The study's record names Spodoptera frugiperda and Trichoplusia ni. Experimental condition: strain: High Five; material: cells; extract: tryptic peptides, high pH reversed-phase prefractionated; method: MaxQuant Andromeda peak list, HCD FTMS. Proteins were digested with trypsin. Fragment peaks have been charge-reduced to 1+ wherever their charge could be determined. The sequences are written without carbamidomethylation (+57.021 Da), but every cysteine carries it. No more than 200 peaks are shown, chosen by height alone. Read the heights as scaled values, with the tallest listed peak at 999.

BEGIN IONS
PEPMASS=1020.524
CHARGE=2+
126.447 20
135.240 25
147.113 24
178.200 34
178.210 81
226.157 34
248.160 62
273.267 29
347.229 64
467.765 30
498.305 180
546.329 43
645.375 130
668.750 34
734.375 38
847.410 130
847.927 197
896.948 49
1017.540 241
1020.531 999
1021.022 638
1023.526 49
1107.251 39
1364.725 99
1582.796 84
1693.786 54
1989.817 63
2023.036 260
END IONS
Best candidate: RELVFKEDGQEYAQVTK (probable)
Theoretical neutral mass: 2039.0324 Da; Intensity explained: 53%; Backbone bonds with an ion: 7 of 16; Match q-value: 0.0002; From protein: Eukaryotic translation initiation factor 4C (LOC118267011, A0A2H1WP48); Location: 24-40; Species: Spodoptera frugiperda; Observed mass: 2039.033 Da; Residues the ladder does not order: R1-V4, K6-D8, G9-Y12, A13-Q14
Ions assigned:
  147.113 y1
  248.160 y2
  347.229 y3
  546.329 y5
  1023.526 y9
  498.305 b4
  645.375 b5
  1017.540 b8
  847.410 b14^2
  896.948 b15^2
  1020.531 precursor^2